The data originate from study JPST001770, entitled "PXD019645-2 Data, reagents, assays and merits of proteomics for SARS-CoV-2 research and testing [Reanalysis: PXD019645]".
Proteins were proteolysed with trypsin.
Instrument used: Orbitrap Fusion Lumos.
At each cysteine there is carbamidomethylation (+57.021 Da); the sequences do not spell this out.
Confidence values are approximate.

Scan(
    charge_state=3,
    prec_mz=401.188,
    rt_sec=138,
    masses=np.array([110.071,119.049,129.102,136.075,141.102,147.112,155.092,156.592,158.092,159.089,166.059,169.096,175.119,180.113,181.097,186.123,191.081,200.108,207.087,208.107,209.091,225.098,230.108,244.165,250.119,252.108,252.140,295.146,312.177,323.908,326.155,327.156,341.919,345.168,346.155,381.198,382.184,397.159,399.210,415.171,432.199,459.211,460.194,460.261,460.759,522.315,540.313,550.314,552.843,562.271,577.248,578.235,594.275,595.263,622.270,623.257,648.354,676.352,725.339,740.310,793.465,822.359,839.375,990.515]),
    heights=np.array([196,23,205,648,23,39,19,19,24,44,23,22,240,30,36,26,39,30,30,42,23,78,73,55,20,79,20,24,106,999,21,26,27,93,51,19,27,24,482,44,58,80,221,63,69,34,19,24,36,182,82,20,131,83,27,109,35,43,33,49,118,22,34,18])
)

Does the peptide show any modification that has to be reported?
Modifications to report: none.

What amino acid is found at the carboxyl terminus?
It is arginine (R).

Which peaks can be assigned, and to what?
y1+ +R = 175.119, y2+ +H = 312.177, y2++ = 156.592, y3+ +S = 399.210, y3++ = 200.108, y4+ +Y = 562.271, y5+ +Y = 725.339, y6+ +N = 839.375, y1-NH3+ = 158.092, y3-H2O+ = 381.198, y3-NH3+ = 382.184, b2-H2O+ = 208.107, b2-NH3+ = 209.091, b3-H2O+ = 345.168, b4-H2O+ = 459.211, b4-NH3+ = 460.194, b4-H2O++ = 230.108, b5-H2O+ = 622.270, b5-NH3+ = 623.257, int. SH-H2O = 207.087, int. SH = 225.098, int. HN = 252.108, int. HNY = 415.171, int. HNYY = 578.235, Imm-H = 110.071, Imm-Y = 136.075

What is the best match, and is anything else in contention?
* QPHNYYSHR, near certain

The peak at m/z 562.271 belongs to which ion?
m/z 562.271 is assigned as y4+, that is, the last 4 residues (YSHR), charge 1+.